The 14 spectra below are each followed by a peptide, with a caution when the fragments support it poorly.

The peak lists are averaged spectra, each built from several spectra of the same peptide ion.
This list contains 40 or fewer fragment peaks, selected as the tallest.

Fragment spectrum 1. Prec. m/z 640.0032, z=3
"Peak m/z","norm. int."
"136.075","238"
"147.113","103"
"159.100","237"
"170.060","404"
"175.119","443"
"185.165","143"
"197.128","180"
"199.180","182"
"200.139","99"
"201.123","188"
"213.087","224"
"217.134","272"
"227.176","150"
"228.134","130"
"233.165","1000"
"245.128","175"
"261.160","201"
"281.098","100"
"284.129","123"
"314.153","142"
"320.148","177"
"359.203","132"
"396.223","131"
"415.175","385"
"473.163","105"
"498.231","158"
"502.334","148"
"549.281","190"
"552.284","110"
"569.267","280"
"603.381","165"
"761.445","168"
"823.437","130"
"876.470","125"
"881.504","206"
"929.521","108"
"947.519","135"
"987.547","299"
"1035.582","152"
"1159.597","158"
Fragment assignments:
175.119 → y1+ +R
502.334 → y4+ +LTL
603.381 → y5+ +T
761.445 → y7+ +GT
876.470 → y8+ +D
947.519 → y9+ +A
1159.597 → y11+ +PD
929.521 → y9-H2O+
314.153 → b3-H2O+
Top candidate: MSLVNITPDADGTTLTLR 90%
Modified residues: none

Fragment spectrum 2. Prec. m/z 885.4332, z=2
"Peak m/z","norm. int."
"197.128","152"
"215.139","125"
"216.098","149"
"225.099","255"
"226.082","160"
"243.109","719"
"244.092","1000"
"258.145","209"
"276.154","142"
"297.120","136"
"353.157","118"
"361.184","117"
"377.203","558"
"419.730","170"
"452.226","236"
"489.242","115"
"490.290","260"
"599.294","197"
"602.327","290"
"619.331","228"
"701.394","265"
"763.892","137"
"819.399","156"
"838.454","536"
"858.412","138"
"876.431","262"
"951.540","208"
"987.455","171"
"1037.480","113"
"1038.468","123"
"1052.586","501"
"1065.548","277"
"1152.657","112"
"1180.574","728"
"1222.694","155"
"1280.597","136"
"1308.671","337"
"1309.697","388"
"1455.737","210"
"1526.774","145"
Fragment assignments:
276.154 → y2+ +EK
377.203 → y3+ +T
490.290 → y4+ +I
619.331 → y5+ +E
1065.548 → y9+
1180.574 → y10+ +N[Deamidated]
1308.671 → y11+ +K
1455.737 → y12+ +F
1526.774 → y13+ +A
763.892 → y13++
244.092 → b2+ +N[Deamidated]Q
258.145 → y2-H2O+
226.082 → b2-H2O+
297.120 → b3-H2O+
216.098 → a2+
876.431 → precursor-H2O++
197.128 → int. IT-H2O
215.139 → int. IT
Top candidate: N[Deamidated]QAFKN[Deamidated]GEFIEITEK 99%
Modified residues: deamidation on N1 and deamidation on N6

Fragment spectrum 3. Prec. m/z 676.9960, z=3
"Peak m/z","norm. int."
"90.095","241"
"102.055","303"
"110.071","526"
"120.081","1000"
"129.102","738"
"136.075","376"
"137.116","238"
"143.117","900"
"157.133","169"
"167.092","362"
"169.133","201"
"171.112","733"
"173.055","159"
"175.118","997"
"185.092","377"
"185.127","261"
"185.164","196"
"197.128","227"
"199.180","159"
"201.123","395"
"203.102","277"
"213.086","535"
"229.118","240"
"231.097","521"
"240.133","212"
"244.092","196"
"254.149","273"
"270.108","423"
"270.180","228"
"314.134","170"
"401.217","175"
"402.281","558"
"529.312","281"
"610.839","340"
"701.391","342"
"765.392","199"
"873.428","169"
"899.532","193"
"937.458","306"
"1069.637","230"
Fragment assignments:
175.118 → y1+ +R
402.281 → y3+ +VK
701.391 → y6+ +PSD
529.312 → y9++ +SLR
610.839 → y10++ +Y
213.086 → b2+ +PD
270.108 → b3+ +G
185.092 → a2+
244.092 → int. DGA
102.055 → imm E
110.071 → imm H
136.075 → imm Y
Top candidate: PDGASEHDYSLRPSDVKR 90%
Modified residues: none

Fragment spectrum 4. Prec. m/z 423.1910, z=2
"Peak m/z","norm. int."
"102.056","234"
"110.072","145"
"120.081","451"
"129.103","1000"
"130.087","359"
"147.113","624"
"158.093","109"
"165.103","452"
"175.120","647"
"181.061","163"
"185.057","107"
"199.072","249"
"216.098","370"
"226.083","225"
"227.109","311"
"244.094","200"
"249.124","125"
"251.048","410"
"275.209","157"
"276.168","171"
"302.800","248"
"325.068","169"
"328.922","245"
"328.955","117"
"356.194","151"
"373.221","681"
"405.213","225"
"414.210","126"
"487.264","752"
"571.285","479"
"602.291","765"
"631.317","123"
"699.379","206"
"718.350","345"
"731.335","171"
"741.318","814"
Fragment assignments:
175.120 → y1+ +R
276.168 → y2+ +T
373.221 → y3+ +P
487.264 → y4+ +N
602.291 → y5+ +D
731.335 → y6+ +E
244.094 → b2+ +NE
158.093 → y1-NH3+
356.194 → y3-NH3+
226.083 → b2-H2O+
216.098 → a2+
102.056 → imm E
Top candidate: NEDNPTR 99%
Modified residues: none

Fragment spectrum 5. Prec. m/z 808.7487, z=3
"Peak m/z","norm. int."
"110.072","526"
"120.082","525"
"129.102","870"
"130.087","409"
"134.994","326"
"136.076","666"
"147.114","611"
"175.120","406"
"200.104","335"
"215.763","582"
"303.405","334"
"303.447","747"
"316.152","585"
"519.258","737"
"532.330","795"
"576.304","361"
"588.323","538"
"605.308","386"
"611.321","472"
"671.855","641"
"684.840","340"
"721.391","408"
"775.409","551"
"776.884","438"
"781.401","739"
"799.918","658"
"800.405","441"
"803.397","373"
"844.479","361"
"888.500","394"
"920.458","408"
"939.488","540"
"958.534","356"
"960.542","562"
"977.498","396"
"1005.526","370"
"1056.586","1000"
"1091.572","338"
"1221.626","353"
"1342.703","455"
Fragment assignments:
175.120 → y1+ +R
532.330 → y4+ +PIF
775.409 → y6+ +QD
888.500 → y7+ +L
1056.586 → y9+ +PA
519.258 → b8++
1221.626 → b10+ +IA
611.321 → b10++
684.840 → b11++ +M[Oxidation]
110.072 → imm H
120.082 → imm F
Top candidate: M[Oxidation]NLQHHFLIAM[Oxidation]PALQDPIFR 90%
Modified residues: oxidation on M1 and oxidation on M11

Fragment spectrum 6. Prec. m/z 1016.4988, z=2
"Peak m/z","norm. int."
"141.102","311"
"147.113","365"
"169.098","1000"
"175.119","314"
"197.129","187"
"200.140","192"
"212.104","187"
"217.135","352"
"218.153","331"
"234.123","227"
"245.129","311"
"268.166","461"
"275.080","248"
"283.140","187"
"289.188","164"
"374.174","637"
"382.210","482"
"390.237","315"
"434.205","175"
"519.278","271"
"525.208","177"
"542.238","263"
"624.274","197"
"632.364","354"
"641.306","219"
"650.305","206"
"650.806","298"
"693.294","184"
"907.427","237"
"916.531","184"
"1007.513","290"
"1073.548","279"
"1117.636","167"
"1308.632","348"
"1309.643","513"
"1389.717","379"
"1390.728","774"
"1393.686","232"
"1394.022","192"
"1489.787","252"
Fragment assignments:
147.113 → y1+ +K
218.153 → y2+ +A
289.188 → y3+ +A
390.237 → y4+ +T
519.278 → y5+ +E
632.364 → y6+ +L
1117.636 → y11+
1390.728 → y14+ +GTD
1489.787 → y15+ +V
169.098 → b2+ +PA
268.166 → b3+ +V
200.140 → y2-H2O+
525.208 → b5-H2O+
624.274 → b6-H2O+
141.102 → a2+
1007.513 → precursor-H2O++
Top candidate: PAVN[Deamidated]C[Carbamidomethyl]VGTDSIN[Deamidated]AVLETAAK 99%
Modified residues: deamidation on N4, carbamidomethylation on C5 and deamidation on N12

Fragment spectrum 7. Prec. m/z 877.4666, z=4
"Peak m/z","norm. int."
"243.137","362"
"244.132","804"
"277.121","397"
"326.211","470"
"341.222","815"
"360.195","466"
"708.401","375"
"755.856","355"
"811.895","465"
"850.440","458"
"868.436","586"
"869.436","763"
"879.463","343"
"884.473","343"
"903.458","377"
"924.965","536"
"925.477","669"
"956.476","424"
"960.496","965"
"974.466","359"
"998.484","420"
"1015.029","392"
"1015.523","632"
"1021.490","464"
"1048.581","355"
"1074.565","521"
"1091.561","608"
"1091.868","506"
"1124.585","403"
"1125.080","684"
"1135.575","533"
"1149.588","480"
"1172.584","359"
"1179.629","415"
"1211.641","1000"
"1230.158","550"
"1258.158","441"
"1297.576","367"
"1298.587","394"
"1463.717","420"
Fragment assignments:
869.436 → y7+
1211.641 → y19++
341.222 → b3+ +NLL
1179.629 → y19-CH4SO++
Top candidate: NLLLFEVQQPFLFLLWDQQHKFPVFM[Oxidation]GR 60%

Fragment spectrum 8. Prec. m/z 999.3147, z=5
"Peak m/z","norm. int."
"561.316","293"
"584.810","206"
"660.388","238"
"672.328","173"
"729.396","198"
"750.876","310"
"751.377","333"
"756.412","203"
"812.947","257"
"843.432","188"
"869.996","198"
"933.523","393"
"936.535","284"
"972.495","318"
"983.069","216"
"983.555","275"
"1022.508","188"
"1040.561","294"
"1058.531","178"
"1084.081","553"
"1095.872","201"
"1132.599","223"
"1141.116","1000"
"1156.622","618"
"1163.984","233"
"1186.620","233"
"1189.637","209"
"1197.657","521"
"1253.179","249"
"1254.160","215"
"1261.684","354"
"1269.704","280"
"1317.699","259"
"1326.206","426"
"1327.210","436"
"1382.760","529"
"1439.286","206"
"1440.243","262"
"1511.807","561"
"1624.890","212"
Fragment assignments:
561.316 → y6+
660.388 → y7+ +V
936.535 → y9+ +YI
1156.622 → y11+ +GY
1269.704 → y12+ +L
1511.807 → y14+ +NQ
756.412 → y14++
1624.890 → y15+ +I
812.947 → y15++
933.523 → y17++ +QL
983.069 → y18++ +V
1040.561 → y19++ +D
1084.081 → y20++ +S
1141.116 → y21++ +N
1197.657 → y22++ +L
1261.684 → y23++ +Q
1326.206 → y24++ +E
1382.760 → y25++ +L
1439.286 → y26++ +I
983.555 → y27+++ +A
729.396 → b6+
843.432 → b7+ +N
972.495 → b8+ +E
1186.620 → b10+ +LT
750.876 → b13++ +AQD
1058.531 → b20++
1132.599 → y21-NH3++
1253.179 → y23-NH3++
1317.699 → y24-NH3++
584.810 → b10-H2O++
751.377 → b13++ isotope
Top candidate: MNLEKINELTAQDMAGVN[Deamidated]AAILEQLNSDVQLINQLGYYIVSGGGKR 98%
Modified residues: deamidation on N18

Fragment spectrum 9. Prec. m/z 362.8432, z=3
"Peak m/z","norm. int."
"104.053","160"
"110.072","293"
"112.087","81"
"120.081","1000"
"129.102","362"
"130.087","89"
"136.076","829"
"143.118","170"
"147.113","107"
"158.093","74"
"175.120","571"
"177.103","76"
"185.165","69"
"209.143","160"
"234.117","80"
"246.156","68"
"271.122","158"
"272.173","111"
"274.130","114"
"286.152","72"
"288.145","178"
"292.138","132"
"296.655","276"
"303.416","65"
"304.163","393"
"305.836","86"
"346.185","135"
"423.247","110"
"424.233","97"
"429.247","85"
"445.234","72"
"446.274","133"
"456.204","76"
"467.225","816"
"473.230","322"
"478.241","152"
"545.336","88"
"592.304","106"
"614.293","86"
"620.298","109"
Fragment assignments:
175.120 → y1+ +R
304.163 → y2+ +E
467.225 → y3+ +Y
234.117 → y3++
614.293 → y4+ +F
478.241 → y7++ +RQG
288.145 → b2+ +MR
473.230 → b4+ +QG
620.298 → b5+ +F
158.093 → y1-NH3+
286.152 → y2-H2O+
271.122 → b2-NH3+
456.204 → b4-NH3+
445.234 → a4+
592.304 → a5+
104.053 → imm M
112.087 → imm R-NH3
120.081 → imm F
136.076 → imm Y
Top candidate: MRQGFYER 99%
Modified residues: none

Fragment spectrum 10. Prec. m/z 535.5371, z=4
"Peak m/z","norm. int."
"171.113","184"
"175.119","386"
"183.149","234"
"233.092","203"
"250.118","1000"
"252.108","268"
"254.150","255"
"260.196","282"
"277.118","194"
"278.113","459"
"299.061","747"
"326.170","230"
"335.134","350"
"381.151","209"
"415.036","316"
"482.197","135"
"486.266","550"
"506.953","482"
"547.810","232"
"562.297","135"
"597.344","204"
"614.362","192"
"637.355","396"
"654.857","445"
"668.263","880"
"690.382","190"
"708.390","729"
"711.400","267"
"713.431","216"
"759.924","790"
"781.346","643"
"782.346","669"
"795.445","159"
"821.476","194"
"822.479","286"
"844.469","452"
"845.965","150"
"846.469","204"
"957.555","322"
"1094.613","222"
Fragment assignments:
175.119 → y1+ +R
486.266 → y4+ +PVD
614.362 → y5+ +K
713.431 → y6+ +V
844.469 → y7+ +M
957.555 → y8+ +L
1094.613 → y9+ +H
547.810 → y9++
597.344 → y10++ +V
654.857 → y11++ +D
711.400 → y12++ +I
759.924 → y13++ +P
506.953 → y13+++
795.445 → y14++ +A
845.965 → y15++ +T
326.170 → int. PID
562.297 → int. PIDVH
846.469 → y15++ isotope
Top candidate: N[Deamidated]YGITAPIDVHLMVKPVDR 99%
Modified residues: deamidation on N1

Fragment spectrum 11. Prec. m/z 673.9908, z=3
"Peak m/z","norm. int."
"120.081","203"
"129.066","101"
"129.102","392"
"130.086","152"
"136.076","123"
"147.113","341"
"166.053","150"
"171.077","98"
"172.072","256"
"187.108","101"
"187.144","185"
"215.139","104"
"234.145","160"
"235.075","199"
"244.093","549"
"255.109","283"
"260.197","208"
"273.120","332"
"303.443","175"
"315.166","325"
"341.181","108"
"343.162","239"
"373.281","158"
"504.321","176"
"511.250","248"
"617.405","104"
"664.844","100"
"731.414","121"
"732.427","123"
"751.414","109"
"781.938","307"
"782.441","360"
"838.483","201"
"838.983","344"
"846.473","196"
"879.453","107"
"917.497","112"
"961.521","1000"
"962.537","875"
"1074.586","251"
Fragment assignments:
147.113 → y1+ +K
234.145 → y2+ +S
917.497 → y8+
879.453 → y15++
129.102 → y1-H2O+
130.086 → y1-NH3+
235.075 → a2+
120.081 → imm F
136.076 → imm Y
Top candidate: N[Deamidated]M[Oxidation]STFVDYKINLIDDSK 90%
Modified residues: deamidation on N1 and oxidation on M2

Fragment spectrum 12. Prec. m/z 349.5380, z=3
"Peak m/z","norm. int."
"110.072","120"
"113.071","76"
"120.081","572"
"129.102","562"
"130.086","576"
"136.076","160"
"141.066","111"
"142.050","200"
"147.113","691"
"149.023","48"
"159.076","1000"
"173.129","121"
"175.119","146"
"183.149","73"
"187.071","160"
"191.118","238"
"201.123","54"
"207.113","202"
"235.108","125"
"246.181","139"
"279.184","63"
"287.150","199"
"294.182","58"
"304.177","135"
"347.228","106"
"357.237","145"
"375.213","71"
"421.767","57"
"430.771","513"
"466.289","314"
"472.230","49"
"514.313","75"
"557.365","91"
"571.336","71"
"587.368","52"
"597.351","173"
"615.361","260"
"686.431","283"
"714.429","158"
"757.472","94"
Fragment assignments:
147.113 → y1+ +K
246.181 → y2+ +V
347.228 → y3+ +T
557.365 → y5+ +PL
279.184 → y5++
357.237 → y6++ +R
430.771 → y7++ +F
466.289 → y8++ +A
187.071 → b2+ +N[Deamidated]A
129.102 → y1-H2O+
130.086 → y1-NH3+
421.767 → y7-H2O++
472.230 → b4-H2O+
159.076 → a2+
173.129 → int. TV-CO
201.123 → int. TV
304.177 → int. FR
375.213 → int. AFR
514.313 → int. FRPL
120.081 → imm F
Top candidate: N[Deamidated]AFRPLTVK 99%
Modified residues: deamidation on N1

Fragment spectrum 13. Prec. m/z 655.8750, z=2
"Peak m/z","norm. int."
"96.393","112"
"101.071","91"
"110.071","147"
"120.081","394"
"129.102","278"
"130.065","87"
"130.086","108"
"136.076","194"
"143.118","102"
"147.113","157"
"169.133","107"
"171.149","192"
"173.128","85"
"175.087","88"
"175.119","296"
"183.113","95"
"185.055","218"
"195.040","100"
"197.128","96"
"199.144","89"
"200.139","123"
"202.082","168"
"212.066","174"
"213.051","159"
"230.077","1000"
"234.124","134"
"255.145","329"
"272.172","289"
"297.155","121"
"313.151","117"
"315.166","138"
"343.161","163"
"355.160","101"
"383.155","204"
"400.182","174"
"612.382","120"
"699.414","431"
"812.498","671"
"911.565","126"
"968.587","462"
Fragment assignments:
175.119 → y1+ +R
272.172 → y2+ +P
612.382 → y5+ +LNL
699.414 → y6+ +S
812.498 → y7+ +I
911.565 → y8+ +V
968.587 → y9+ +G
230.077 → b2+ +NN[Deamidated]
343.161 → b3+ +L
400.182 → b4+ +G
255.145 → y2-NH3+
212.066 → b2-H2O+
213.051 → b2-NH3+
383.155 → b4-NH3+
202.082 → a2+
315.166 → a3+
Top candidate: NN[Deamidated]LGVISLNLPR 55%; else N[Deamidated]NLGVISLNLPR 45%
The site of the modification is ambiguous.

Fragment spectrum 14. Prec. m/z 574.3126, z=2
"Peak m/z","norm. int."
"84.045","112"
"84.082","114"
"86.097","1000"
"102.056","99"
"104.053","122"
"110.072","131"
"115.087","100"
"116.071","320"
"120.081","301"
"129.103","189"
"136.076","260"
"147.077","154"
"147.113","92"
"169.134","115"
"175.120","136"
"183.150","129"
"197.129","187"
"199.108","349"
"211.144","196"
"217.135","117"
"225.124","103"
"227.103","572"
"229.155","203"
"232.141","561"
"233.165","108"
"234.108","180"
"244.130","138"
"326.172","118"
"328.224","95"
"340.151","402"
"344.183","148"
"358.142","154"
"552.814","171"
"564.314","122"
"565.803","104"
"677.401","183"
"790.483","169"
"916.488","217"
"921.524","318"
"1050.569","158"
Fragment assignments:
175.120 → y1+ +R
564.314 → y4+ +ELF
677.401 → y5+ +I
790.483 → y6+ +L
921.524 → y7+ +M
1050.569 → y8+ +E
227.103 → b2+ +PE
358.142 → b3+ +M
199.108 → a2+
565.803 → precursor-NH3++
84.045 → imm E-H2O
86.097 → imm L/I
102.056 → imm E
104.053 → imm M
120.081 → imm F
Top candidate: PEMLIELFR 99%
Modified residues: none

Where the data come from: Source organism: Escherichia coli. Fragmentation = HCD.